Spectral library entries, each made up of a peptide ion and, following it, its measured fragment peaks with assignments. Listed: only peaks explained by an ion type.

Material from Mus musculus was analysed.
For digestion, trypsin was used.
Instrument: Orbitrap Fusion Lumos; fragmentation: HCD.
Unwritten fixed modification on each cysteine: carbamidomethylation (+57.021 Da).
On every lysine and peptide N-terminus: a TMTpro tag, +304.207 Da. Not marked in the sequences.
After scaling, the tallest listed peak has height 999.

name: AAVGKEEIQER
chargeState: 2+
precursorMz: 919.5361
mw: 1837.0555
peak_mz: [175.119, 305.213, 376.252, 447.288, 545.306, 546.355, 646.862, 674.351, 911.023, 1275.687, 1292.714, 1462.820, 1663.925]
rel: [887, 237, 896, 472, 346, 300, 287, 364, 999, 319, 585, 328, 476]
label: ["y1", "whole tag", "b1", "b2", "y4", "b3", "y8++", "y5", "parent-NH3++", "y8-NH3", "y8", "y10", "b10"]
Match probability: 99%